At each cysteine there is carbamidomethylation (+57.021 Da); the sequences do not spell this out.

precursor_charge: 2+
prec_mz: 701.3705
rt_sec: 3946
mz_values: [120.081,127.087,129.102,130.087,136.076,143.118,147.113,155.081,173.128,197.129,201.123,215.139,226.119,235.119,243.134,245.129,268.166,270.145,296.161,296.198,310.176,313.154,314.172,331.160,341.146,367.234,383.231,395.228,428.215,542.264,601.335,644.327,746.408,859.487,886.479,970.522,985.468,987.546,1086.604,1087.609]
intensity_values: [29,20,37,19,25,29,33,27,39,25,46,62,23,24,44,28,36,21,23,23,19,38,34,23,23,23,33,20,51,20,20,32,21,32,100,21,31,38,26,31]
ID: GPLVIYDPEVDGK
Conf.: 0.90
Precursor error: +5.5 ppm | Bond coverage: 5 of 12 | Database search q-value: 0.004 | Source protein: 60S ribosomal protein L4B (RPL4B, A0ABP0D1H4) | Precursor neutral mass: 1400.726 Da | Residues whose order the peaks leave open: G1-P2, I5-D7, P8-G12
Peak assignments:
| m/z | ion |
|---|---|
| 147.113 | y(1) |
| 644.327 | y(6) |
| 155.081 | b(2) |
| 268.166 | b(3) |
| 367.234 | b(4) |
| 129.102 | y(1)-H2O |
| 130.087 | y(1)-NH3 |
| 127.087 | a(2) |
| 136.076 | imm Y |
Apparently also in the isolation window: ELAVQIQQEITK, charge 2, m/z 700.40; its peaks: b(2) 243.134, b(3) 314.172, y(6) 746.408, y(7) 859.487, y(8) 987.546

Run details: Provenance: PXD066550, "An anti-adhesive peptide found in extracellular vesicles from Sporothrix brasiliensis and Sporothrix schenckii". The origin of the sample is Sporothrix sp. Protein cleavage by trypsin. The peptide ions were fragmented by HCD; the mass spectrometer was Orbitrap Exploris 480.